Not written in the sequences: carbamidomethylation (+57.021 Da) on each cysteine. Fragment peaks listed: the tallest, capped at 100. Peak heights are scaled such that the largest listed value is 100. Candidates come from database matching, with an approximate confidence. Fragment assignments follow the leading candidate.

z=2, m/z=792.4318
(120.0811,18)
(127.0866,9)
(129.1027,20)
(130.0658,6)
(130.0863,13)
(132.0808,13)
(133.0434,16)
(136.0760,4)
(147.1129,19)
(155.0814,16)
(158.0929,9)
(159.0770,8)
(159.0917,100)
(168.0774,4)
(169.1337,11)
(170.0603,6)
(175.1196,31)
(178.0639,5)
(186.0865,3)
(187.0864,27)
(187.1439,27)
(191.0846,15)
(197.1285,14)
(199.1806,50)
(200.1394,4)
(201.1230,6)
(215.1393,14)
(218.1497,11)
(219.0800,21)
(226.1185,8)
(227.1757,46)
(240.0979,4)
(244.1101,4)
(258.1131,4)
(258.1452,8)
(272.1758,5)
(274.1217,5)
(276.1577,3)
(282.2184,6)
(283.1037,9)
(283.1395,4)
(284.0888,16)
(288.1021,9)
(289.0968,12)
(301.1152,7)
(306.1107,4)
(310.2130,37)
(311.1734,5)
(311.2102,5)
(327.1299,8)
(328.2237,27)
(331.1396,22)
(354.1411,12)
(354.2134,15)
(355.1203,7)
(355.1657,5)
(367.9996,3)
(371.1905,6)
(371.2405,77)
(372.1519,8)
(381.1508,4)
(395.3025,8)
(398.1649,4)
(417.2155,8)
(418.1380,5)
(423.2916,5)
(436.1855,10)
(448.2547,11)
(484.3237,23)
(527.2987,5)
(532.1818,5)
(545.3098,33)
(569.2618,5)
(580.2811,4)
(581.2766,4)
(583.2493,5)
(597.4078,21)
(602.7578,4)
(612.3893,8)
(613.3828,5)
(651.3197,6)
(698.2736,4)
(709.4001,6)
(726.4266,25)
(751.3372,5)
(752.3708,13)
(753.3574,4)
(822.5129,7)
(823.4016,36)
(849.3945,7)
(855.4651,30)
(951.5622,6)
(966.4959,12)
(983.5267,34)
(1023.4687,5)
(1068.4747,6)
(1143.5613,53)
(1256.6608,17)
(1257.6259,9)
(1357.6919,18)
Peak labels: 175.1196 y1 +R; 371.2405 y3 +PV; 484.3237 y4 +L; 612.3893 y5 +Q; 726.4266 y6 +N; 855.4651 y7 +E; 983.5267 y8 +Q; 1143.5613 y9 +C; 1357.6919 y11 +TL; 227.1757 b2 +LL; 328.2237 b3 +T; 158.0929 y1-NH3; 354.2134 y3-NH3; 709.4001 y6-NH3; 966.4959 y8-NH3; 310.2130 b3-H2O; 423.2916 b4-H2O; 199.1806 a2; 354.1411 internal QEN-H2O; 372.1519 internal QEN; 418.1380 internal CQE; 532.1818 internal CQEN; 133.0434 immonium C(cam)
Top candidate: LLTLCQENQLPVR
P(correct): 0.99
Other possibilities: none in contention
PTMs: only the fixed ones | Calculated mass: 1582.8501 Da | Explained intensity: 40% | Taxon: Proteus mirabilis | Measured neutral mass: 1582.849 Da | Residues the ladder does not order: P11-V12

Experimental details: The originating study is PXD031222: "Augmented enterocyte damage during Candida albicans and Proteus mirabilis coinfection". Species in the dataset: Candida albicans and Proteus mirabilis HI4320. Sample conditions: strain: HI4320; medium: KBM cell culture medium; treatment: none (unconditioned medium); time: 5 h. Proteins were subjected to digestion with trypsin. The instrument used was Q Exactive HF.